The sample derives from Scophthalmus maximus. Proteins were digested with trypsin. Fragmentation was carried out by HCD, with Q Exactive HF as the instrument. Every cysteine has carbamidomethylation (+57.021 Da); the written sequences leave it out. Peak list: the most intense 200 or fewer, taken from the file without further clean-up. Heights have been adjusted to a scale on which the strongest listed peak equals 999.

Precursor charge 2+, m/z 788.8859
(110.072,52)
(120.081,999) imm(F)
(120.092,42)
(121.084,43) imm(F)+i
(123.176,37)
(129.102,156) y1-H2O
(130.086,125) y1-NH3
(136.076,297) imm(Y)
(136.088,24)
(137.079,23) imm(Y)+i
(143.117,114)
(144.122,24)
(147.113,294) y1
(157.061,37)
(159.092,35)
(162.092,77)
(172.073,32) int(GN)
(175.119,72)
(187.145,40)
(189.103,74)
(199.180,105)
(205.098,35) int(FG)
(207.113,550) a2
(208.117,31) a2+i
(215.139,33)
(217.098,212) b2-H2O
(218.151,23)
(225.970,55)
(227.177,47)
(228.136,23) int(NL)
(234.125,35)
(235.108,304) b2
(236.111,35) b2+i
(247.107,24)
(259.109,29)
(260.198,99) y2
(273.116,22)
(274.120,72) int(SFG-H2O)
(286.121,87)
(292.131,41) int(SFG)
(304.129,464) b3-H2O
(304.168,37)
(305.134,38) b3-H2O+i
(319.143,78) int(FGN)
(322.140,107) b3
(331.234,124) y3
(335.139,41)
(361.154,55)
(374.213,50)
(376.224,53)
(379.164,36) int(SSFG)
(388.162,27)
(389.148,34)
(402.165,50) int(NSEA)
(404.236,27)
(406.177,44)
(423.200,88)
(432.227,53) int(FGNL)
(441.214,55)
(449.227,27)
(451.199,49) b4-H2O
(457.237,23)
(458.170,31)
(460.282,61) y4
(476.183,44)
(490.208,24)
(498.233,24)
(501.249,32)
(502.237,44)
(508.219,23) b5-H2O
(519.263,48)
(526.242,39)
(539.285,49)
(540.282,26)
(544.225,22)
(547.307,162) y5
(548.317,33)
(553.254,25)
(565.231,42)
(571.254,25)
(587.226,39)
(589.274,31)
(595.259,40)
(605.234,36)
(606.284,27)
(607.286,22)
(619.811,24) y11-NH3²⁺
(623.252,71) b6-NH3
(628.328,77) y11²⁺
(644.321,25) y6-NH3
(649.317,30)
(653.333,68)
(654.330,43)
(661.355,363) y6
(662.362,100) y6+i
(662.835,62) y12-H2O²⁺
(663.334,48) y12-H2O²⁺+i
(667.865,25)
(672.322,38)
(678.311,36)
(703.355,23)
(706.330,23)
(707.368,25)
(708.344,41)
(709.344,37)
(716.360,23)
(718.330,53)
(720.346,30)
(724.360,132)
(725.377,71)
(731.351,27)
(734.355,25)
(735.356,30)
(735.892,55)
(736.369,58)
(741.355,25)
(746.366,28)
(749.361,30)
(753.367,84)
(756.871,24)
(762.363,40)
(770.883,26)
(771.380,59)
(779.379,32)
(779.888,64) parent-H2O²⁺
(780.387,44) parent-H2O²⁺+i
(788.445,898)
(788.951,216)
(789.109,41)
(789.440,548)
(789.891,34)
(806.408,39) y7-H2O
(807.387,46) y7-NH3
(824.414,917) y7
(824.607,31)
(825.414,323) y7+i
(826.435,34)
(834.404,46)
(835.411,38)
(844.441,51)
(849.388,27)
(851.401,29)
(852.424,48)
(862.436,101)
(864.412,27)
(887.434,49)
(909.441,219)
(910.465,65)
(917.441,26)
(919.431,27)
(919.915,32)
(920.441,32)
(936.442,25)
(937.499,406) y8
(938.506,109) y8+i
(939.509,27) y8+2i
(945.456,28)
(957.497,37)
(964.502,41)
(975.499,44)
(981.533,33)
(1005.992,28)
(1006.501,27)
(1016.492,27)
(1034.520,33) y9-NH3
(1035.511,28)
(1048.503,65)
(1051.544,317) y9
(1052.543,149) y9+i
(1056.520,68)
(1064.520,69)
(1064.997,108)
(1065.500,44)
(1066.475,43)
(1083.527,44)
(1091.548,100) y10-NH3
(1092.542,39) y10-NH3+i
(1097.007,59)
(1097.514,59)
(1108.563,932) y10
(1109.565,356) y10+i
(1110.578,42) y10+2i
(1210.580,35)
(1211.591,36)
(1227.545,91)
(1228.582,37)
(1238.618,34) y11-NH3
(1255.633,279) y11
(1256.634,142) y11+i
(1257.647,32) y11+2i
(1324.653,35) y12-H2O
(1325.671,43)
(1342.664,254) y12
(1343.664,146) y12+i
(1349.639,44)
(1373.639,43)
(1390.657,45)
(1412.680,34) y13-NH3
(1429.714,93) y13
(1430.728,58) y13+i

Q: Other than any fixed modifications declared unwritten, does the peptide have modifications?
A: Modifications to report: none.

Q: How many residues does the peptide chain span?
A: It has 14 residues.

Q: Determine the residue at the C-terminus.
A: K = lysine.

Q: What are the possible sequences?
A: FSSFGNLYNSEAIK
Estimated confidence: 99%

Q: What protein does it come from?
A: Beta-type globin (SMAX5B_020227, A0A2U9CN82), residues 43 to 56 (not unique: other genes encoding it, 1).

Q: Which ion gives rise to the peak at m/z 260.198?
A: The ion y2 gives the peak at m/z 260.198; it corresponds to the last 2 residues (IK), charge 1+.

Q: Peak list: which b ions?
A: b2 and b3.